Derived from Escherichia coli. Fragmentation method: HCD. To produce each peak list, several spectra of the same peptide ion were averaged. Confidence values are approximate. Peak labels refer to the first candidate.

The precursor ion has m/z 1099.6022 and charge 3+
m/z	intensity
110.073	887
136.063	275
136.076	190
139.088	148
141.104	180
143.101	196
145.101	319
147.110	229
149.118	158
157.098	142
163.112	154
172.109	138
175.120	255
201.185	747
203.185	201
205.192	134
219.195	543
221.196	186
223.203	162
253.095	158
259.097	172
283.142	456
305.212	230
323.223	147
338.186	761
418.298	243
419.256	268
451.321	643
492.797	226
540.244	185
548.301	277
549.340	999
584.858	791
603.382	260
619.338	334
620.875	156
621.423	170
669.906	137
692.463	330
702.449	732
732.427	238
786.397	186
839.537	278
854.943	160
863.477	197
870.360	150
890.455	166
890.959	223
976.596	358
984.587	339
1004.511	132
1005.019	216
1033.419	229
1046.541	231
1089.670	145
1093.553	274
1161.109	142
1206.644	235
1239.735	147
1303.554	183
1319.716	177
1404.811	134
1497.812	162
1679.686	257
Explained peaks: y1 +K(+304.21) = 451.321, y3 +GL = 621.423, y4 +A = 692.463, y5 +F = 839.537, y6 +H = 976.596, y7 +I = 1089.670, y10 +DTV = 1404.811, b1 +(+304.21)-N = 419.256, b2 +E = 548.301, b3 +A = 619.338, b4 +L = 732.427, b5 +M = 863.477, b7 +TE = 1093.553, b8 +I = 1206.644, b9 +L = 1319.716, b11++ +HD = 786.397, b12++ +H = 854.943, b13++ +A = 890.455, b15++ +ID = 1004.511, b18++ +TVI = 1161.109, b16-NH3++ = 1046.541, imm. H = 110.073, tag ion = 305.212, b13++ 13C = 890.959, b15++ 13C = 1005.019
Match: (+304.21)-NEALMTEILHDHAIDTVIHFAGLK(+304.21)
Assignment confidence: 99%
Elemental formula: C134[13C]14H238N38[15N]2O42S
Theoretical neutral mass: 3295.7848 Da
Bonds covered: 19 of 23